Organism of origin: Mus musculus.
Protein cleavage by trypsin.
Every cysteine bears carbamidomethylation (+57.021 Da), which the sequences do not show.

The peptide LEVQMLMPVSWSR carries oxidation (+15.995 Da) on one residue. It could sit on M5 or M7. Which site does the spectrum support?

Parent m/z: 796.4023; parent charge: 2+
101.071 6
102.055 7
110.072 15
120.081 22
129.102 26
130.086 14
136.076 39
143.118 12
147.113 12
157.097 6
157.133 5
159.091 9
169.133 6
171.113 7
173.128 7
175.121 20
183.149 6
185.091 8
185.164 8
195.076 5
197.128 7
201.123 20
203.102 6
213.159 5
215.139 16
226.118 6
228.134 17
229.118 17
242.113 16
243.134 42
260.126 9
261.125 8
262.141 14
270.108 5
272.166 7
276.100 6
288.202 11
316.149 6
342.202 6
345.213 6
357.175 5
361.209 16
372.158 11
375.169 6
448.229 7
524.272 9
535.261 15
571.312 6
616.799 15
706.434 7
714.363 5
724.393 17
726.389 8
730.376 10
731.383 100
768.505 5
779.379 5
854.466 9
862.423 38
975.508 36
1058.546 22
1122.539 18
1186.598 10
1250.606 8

b_6 at 730.376, y_7 at 862.423 and y_8 at 975.508: consistent with M5, not with M7. The modification lies on M5, hence LEVQM(+15.99)LMPVSWSR.

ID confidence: 0.99
Assigned peaks:
mz,ion
175.121,y_1
448.229,y_3
535.261,y_4
731.383,y_6
862.423,y_7
975.508,y_8
1122.539,y_9
1250.606,y_10
243.134,b_2
342.202,b_3
730.376,b_6
714.363,y_6-NH3
1058.546,y_9-CH4SO
1186.598,y_10-CH4SO
616.799,y_10-H2O^2
215.139,a_2
169.133,PV-CO internal
197.128,PV internal
201.123,EV-CO internal
228.134,VQ internal
229.118,EV internal
261.125,M(+15.99)L internal
276.100,QM(+15.99) internal
357.175,EVQ internal
375.169,VQM(+15.99) internal
101.071,imm Q
102.055,imm E
159.091,imm W